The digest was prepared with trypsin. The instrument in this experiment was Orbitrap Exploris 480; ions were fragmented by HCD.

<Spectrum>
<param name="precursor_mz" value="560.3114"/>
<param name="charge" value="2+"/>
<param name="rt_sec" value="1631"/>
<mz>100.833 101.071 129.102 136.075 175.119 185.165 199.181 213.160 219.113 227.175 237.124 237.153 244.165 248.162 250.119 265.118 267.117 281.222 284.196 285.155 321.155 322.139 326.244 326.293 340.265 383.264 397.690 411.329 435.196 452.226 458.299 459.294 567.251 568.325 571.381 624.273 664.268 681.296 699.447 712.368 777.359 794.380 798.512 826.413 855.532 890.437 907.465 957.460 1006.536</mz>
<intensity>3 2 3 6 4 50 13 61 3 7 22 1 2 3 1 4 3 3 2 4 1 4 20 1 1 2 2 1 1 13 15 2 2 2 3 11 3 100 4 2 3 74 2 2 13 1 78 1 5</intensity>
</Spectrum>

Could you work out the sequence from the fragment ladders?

With a charge of 2+, the precursor at m/z 560.3114 amounts to 1118.608 Da as a neutral molecule.

y ladder, read from the C-terminal end, beginning with water plus a proton (19.018):
y1 175.119: +156.101 = R
y3 452.226: +277.107 = perhaps N + Y (order unknown)
y4 567.251: +115.025 = D
y5 624.273: +57.022 = G
y6 681.296: +57.023 = G
y7 794.380: +113.084 = L/I
y8 907.465: +113.085 = L/I
y9 1006.536: +99.071 = V
Going from the last y ion to the whole peptide (MH+): 113.08 = L/I

b ladder (N-terminus first), start = proton (1.007):
b2 213.160: +212.153 = perhaps L/I + V (order unknown)
b3 326.244: +113.084 = L/I

Reading, N- to C-terminus: LVLLGGD[gap 277.107]R (unresolved stretches are given as masses). I and L are not distinguished.

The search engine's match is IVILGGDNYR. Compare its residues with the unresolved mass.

The gap of 277.107 is NY, calculated 277.106.
The whole peptide comes to 1118.608 Da, against 1118.608 measured.

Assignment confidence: 99%
Explained peaks:
| m/z | ion |
|---|---|
| 175.119 | y1 |
| 452.226 | y3 |
| 567.251 | y4 |
| 624.273 | y5 |
| 681.296 | y6 |
| 794.380 | y7 |
| 397.690 | y7(2+) |
| 907.465 | y8 |
| 1006.536 | y9 |
| 213.160 | b2 |
| 326.244 | b3 |
| 321.155 | y2-NH3 |
| 435.196 | y3-NH3 |
| 664.268 | y6-NH3 |
| 777.359 | y7-NH3 |
| 890.437 | y8-NH3 |
| 185.165 | a2 |
| 199.181 | int(IL-CO) |
| 227.175 | int(IL) |
| 284.196 | int(ILG) |
| 383.264 | int(VILG) |
| 136.075 | imm Y |
Further peaks fit a co-eluting peptide: TYGVQIPITK (2+), giving y2 248.162, b2 265.118, b3 322.139, y4 458.299, y5 571.381, y7 798.512, y8 855.532